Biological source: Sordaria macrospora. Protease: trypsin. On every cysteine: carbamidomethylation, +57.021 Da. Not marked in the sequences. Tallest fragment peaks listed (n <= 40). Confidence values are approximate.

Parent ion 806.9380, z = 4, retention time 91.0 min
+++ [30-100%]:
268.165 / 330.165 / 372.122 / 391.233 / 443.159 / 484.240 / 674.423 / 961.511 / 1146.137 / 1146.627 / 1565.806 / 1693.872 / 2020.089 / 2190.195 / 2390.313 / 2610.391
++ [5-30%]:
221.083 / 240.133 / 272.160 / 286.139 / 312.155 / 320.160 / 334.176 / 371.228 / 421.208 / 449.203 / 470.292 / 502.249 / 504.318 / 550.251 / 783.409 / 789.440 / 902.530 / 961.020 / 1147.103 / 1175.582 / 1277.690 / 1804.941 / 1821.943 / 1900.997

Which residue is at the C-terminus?
K, lysine.

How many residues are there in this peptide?
It contains 29 residues.

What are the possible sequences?
* ATITDLGYVTGLVVQKPYCDKLN[Deamidated]GILPFK (confidence 99%)

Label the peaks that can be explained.
y3 391.233, y4 504.318, y6 674.423, y7 789.440, y8 902.530, y13 1565.806, y13^2 783.409, y14 1693.872, y15 1821.943, y16^2 961.020, y17 2020.089, y19 2190.195, y20^2 1146.137, y21 2390.313, y23 2610.391, b5 502.249, y15-NH3 1804.941, b3-H2O 268.165, b5-H2O 484.240, int TGL 272.160, int DLG 286.139, int ITD-H2O 312.155, int GYV 320.160, int ITD 330.165, int LGY 334.176, int VTGL 371.228, int GYVT 421.208, int DLGY 449.203

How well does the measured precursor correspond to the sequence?
A theoretical m/z of 806.9373 puts the error at +0.8 ppm.

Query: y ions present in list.
y3, y4, y6, y7, y8, y13, y14, y15, y16, y17, y19, y20, y21 and y23.

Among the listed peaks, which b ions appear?
b5.

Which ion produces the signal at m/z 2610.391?
That peak, m/z 2610.391, is y23: the last 23 residues (GYVTGLVVQKPYCDKLNGILPFK), charge 1+.